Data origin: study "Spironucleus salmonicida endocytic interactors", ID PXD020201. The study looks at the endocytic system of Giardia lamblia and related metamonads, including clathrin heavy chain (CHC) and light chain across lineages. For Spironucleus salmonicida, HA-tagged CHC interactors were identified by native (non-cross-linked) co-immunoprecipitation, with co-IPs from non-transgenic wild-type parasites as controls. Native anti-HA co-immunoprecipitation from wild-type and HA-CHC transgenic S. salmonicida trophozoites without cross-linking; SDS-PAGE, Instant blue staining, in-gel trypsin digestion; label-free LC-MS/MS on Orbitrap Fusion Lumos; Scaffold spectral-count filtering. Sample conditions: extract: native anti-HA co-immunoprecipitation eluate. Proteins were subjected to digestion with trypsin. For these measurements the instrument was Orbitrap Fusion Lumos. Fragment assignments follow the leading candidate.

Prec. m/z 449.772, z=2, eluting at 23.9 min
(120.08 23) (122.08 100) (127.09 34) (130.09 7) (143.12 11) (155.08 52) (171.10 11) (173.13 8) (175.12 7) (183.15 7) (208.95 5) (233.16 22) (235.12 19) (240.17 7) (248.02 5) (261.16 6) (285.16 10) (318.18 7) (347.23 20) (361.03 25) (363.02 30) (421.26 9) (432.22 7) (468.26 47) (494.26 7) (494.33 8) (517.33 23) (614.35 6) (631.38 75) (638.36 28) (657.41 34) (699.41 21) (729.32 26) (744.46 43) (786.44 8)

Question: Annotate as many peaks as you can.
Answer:
347.23	y3 +SLK
517.33	y5 +GI
631.38	y6 +N
744.46	y7 +I
421.26	y8++ +P
155.08	b2 +GP
130.09	y1-NH3
614.35	y6-NH3
127.09	a2
240.17	a3
285.16	int. ING

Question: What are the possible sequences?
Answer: GPINGISLK - confident, 99%